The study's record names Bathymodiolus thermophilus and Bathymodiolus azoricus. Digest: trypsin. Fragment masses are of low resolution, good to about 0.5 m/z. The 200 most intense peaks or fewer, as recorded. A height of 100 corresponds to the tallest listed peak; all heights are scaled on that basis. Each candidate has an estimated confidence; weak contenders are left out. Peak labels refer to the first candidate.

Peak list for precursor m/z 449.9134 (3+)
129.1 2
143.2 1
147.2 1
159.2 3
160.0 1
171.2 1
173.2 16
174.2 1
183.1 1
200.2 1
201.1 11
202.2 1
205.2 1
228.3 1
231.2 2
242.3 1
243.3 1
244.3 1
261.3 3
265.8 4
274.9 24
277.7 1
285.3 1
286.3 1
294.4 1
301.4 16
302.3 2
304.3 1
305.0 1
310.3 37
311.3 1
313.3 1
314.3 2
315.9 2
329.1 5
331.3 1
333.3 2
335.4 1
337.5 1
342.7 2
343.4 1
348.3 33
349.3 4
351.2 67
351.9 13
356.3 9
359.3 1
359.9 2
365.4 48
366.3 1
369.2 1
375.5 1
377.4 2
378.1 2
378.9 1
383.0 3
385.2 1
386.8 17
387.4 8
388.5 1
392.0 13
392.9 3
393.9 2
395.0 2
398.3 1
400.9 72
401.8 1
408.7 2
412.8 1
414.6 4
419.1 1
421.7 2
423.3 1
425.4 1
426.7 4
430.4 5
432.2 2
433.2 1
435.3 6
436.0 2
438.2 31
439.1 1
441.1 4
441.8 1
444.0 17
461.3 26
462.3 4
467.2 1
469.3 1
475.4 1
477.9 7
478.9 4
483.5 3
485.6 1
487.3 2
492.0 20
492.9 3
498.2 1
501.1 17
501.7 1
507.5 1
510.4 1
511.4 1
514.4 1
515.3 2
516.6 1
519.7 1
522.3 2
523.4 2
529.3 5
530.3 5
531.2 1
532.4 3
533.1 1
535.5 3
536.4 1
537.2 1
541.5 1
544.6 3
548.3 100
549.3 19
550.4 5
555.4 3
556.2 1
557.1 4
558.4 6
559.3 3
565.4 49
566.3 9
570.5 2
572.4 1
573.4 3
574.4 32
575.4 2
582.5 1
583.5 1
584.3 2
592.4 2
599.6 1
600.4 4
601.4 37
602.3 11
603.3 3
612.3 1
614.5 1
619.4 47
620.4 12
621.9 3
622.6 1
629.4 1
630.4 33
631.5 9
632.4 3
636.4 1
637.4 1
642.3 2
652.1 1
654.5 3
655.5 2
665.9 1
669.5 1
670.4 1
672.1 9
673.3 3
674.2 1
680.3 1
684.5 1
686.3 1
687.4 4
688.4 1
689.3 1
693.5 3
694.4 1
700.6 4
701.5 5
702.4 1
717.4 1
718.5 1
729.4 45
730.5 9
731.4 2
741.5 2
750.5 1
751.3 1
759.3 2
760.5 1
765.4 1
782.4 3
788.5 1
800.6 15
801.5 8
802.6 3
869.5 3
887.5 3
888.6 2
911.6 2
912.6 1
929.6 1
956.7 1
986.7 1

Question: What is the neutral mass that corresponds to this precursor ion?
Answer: 1346.718 Da, obtained as 3 × (m/z − 1.00728).

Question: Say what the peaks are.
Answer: 348.3 = y_3 | 461.3 = y_4 | 548.3 = y_5 | 274.9 = y_5++ | 619.4 = y_6 | 310.3 = y_6++ | 574.4 = y_10++ | 201.1 = b_2 | 515.3 = b_4 | 630.4 = b_5 | 729.4 = b_6 | 365.4 = b_6++ | 800.6 = b_7 | 400.9 = b_7++ | 887.5 = b_8 | 501.1 = b_9++ | 601.4 = b_11++ | 129.1 = y_1-H2O | 565.4 = y_10-H2O++ | 356.3 = b_6-H2O++ | 782.4 = b_7-H2O | 392.0 = b_7-H2O++ | 869.5 = b_8-H2O | 492.0 = b_9-H2O++ | 173.2 = a_2 | 462.3 = y_4 13C | 549.3 = y_5 13C | 620.4 = y_6 13C | 631.5 = b_5 13C | 730.5 = b_6 13C | 801.5 = b_7 13C

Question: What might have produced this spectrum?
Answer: SIKWDVASISNK
Certainty: 99%
Next best: none